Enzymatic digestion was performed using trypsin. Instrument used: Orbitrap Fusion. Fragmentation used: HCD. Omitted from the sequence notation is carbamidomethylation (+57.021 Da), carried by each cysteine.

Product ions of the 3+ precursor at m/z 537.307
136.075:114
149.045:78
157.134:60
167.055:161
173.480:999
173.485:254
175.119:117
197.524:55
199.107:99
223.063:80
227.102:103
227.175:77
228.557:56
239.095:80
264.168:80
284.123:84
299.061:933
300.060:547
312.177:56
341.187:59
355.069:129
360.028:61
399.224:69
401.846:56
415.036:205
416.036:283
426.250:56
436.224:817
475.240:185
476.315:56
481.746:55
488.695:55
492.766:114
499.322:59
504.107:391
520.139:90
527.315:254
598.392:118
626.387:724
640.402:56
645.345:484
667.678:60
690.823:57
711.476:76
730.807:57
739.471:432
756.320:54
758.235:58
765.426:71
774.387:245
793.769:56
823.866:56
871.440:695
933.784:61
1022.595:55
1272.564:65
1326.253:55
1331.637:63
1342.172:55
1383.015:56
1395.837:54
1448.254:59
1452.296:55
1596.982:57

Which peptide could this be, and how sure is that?
KGDLLVLPEGIYHR - 99%

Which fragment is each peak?
m/z 436.224: y7++
m/z 626.387: b6+
m/z 871.440: y7+
m/z 645.345: y5+
m/z 739.471: b7+
m/z 527.315: b5+
m/z 774.387: y6+
m/z 475.240: y3+
m/z 598.392: a6+
m/z 175.119: y1+
m/z 492.766: y8++
m/z 136.075: Y immonium
m/z 227.102: internal PE
m/z 199.107: b4-NH3++
m/z 284.123: b3-NH3+
m/z 227.175: internal LL
m/z 711.476: a7+
m/z 399.224: internal GDLL
m/z 499.322: a5+
m/z 312.177: y2+
m/z 1022.595: b10+

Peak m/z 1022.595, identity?
m/z 1022.595: b10+, the first 10 residues (KGDLLVLPEG), charge 1+.